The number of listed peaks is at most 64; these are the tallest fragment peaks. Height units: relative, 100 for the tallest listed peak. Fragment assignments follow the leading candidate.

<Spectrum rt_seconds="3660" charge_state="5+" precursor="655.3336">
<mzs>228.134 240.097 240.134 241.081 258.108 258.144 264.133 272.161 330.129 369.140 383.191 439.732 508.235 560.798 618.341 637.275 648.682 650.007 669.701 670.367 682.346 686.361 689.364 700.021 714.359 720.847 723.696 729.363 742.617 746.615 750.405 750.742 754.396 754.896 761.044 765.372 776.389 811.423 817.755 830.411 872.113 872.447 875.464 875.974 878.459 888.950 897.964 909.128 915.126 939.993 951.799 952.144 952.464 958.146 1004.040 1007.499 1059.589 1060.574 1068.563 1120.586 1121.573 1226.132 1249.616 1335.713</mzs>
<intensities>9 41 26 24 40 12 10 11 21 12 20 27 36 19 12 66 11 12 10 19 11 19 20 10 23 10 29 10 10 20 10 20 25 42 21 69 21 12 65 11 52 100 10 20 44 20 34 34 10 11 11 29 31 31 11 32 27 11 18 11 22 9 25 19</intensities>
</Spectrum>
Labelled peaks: y4 at 508.24 | y5 +E at 637.28 | y6 +K at 765.37 | y6(2+) at 383.19 | y7 +I at 878.46 | y7(2+) at 439.73 | y8 +E at 1007.50 | y9 +L at 1120.59 | y9(2+) at 560.80 | y10 +E at 1249.62 | y11(2+) +K at 689.36 | y13(2+) +IM at 811.42 | y14(2+) +K at 875.46 | y15(2+) +E at 939.99 | y16(2+) +K at 1004.04 | y16(3+) at 669.70 | y17(2+) +E at 1068.56 | y18(3+) +L at 750.41 | y20(2+) +SD at 1226.13 | y20(3+) at 817.76 | y21(3+) +Y at 872.11 | b3 +SIA at 272.16 | internal EQ-18 at 240.10 | internal EK-18 at 240.13 | internal EQ at 258.11 | internal EK at 258.14 | internal AEE at 330.13 | y18(3+) 13C at 750.74 | y21(3+) 13C at 872.45
Assignment: SIAEEQYSDLEKEKIMKELEIKEMMAR with an M+1 precursor
Confidence: probable
Modifications: none
Intensity explained: 56%
Protein match: Rho-associated protein kinase 2 (ROCK2, O75116)
Location: 930-956
Protein's organism: Homo sapiens
Order not fixed by the main ion series: S1-A3, E4-Q6, S8-D9, I15-M16, M24-R27

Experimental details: Species of origin: Homo sapiens. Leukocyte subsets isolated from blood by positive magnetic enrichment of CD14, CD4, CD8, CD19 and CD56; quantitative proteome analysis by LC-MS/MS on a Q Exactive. Experimental condition: clinical group: rheumatoid arthritis; material: CD14+ monocytes; method: LC-MS/MS Q Exactive. The proteins underwent trypsin digestion. Which fragmentation method? HCD.